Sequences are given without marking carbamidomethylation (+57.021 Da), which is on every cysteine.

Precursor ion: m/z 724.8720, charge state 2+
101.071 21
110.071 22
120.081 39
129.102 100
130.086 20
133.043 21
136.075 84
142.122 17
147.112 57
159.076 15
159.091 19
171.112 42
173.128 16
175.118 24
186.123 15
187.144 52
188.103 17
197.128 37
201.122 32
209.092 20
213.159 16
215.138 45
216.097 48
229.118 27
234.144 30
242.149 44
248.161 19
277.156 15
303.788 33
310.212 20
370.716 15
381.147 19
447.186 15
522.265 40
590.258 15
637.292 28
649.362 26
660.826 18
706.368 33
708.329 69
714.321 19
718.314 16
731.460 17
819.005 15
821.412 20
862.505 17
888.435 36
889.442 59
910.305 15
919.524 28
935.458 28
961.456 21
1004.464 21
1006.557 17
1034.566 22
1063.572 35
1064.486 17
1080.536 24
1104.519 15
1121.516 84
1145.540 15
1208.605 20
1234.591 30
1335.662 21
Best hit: LTLGENIADNGGFK
Posterior probability: 0.99
Not ruled out: none
Modified residues: none; Formula: C63H101N17O22; Monoisotopic mass: 1447.7307 Da; Bond coverage: 8 of 13; Source protein: Endothelin-converting enzyme 1-like (LOC116296076, A0A6P8I553); Measured neutral mass: 1447.729 Da; Residues the ladder does not order: L1-T2, G4-E5, N10-F13
Peaks accounted for:
y1	147.11
y5	522.27
y6	637.29
y7	708.33
y8	821.41
y9	935.46
y11	1121.52
y12	1234.59
b2	215.14
y1-H2O	129.10
y1-NH3	130.09
y2-NH3	277.16
b2-H2O	197.13
b3-H2O	310.21
b11-H2O	1080.54
a2	187.14
imm F	120.08

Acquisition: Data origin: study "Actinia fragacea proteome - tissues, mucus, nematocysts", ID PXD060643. The sample was sourced from Actinia fragacea. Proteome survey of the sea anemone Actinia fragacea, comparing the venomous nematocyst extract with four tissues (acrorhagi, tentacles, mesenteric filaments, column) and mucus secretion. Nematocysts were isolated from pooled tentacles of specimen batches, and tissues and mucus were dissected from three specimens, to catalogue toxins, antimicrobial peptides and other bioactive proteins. Sample details: material: nematocysts; extract: SDT buffer protein extract, trypsin digest. Protease for the digest: trypsin. MS/MS acquired on Q Exactive HF.